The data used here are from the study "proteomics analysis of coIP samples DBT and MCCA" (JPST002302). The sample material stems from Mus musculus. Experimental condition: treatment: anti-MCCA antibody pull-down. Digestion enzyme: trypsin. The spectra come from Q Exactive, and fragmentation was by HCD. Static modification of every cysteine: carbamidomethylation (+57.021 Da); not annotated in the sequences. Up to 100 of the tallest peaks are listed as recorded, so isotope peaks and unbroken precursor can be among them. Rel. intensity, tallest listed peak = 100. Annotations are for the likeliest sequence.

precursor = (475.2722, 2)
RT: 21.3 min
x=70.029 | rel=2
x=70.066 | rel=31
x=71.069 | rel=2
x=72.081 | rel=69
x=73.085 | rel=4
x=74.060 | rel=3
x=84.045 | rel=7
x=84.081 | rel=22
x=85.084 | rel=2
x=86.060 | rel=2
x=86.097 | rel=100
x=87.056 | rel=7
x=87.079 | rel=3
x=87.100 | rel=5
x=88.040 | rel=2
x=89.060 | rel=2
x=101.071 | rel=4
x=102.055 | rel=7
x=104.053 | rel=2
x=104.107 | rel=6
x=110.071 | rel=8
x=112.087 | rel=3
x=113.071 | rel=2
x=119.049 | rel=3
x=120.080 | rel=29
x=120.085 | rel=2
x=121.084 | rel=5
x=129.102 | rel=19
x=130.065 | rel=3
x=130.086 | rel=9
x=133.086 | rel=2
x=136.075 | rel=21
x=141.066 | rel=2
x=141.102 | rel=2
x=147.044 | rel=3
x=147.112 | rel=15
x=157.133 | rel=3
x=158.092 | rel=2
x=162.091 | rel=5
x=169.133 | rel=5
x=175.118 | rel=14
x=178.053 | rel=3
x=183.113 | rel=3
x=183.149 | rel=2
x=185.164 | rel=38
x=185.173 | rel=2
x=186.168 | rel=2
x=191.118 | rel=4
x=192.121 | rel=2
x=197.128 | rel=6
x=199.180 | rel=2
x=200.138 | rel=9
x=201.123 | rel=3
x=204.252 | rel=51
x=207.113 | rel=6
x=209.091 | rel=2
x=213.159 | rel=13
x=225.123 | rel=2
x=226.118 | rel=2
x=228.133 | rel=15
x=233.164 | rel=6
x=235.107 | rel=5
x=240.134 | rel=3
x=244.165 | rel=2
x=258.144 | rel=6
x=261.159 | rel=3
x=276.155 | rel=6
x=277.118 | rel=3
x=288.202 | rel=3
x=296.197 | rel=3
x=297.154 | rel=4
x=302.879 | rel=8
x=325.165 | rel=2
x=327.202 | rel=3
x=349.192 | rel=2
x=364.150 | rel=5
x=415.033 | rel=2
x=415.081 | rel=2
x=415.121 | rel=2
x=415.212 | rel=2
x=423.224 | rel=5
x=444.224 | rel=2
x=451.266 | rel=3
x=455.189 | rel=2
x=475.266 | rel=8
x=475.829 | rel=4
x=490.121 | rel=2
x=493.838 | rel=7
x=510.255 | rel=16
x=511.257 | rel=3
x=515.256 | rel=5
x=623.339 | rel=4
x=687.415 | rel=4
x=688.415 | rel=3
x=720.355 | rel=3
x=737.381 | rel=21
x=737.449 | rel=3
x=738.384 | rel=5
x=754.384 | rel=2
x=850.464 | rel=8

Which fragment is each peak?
{"147.112": "y1", "276.155": "y2", "423.224": "y3", "510.255": "y4", "623.339": "y5", "737.381": "y6", "850.464": "y7", "213.159": "b2", "327.202": "b3", "129.102": "y1-H2O", "130.086": "y1-NH3", "258.144": "y2-H2O", "720.355": "y6-NH3", "185.164": "a2", "475.266": "precursor++", "183.113": "int(IS-H2O)", "200.138": "int(LN-CO)", "201.123": "int(IS)", "207.113": "int(SF-CO)", "228.133": "int(LN)", "235.107": "int(SF)", "277.118": "int(FE)", "364.150": "int(SFE)", "72.081": "imm V", "84.045": "imm E-H2O", "84.081": "imm K-NH3", "86.097": "imm L/I", "87.056": "imm N", "102.055": "imm E", "120.080": "imm F", "73.085": "imm V iso1", "85.084": "imm K-NH3 iso1", "87.100": "imm L/I iso1", "121.084": "imm F iso1", "186.168": "a2 iso1", "511.257": "y4 iso1", "738.384": "y6 iso1"}

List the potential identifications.
VLNISFEK, secure, 99%

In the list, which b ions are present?
b2 and b3.